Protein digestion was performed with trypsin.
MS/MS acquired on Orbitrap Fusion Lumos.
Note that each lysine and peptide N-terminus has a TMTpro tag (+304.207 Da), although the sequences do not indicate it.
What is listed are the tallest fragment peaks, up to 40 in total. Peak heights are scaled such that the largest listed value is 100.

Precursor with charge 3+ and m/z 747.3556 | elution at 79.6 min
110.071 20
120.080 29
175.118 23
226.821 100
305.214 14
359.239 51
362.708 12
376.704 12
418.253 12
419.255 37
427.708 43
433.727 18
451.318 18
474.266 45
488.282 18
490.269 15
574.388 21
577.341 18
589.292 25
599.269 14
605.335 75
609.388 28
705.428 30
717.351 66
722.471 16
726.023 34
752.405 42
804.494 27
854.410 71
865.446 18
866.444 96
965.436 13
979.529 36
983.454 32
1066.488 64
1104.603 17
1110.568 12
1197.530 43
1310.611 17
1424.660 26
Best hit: NWFNLMM(ox)EHQDDLAR
Assignment confidence: probable
Alternative assignments: NWFNLM(ox)MEHQDDLAR [outside chance]
Molecular formula: C91[13C]7H147N25[15N]2O29S2 | Precursor mass error: -1.1 ppm | Matched intensity: 71% | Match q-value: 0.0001 | Neutral mass: 2239.045 Da | Residues the ladder does not order: L13-A14
Interpreted peaks (best match):
* 175.118 = y1
* 359.239 = y3
* 474.266 = y4
* 589.292 = y5
* 717.351 = y6
* 854.410 = y7
* 427.708 = y7(2+)
* 983.454 = y8
* 419.255 = b1
* 605.335 = b2
* 752.405 = b3
* 866.444 = b4
* 979.529 = b5
* 1110.568 = b6
* 965.436 = y8-H2O
* 1066.488 = y9-CH4SO
* 1197.530 = y10-CH4SO
* 1310.611 = y11-CH4SO
* 1424.660 = y12-CH4SO
* 577.341 = a2
* 726.023 = prec-CH4SO(3+)
* 110.071 = imm. H
* 120.080 = imm. F
* 305.214 = intact tag
Looks chimeric with: GLVMVNGEVVSQLGTK (3+, m/z 747.10): y1 451.318, b3 574.388, y3 609.388, b4 705.428, y4 722.471, b5 804.494, b8 1104.603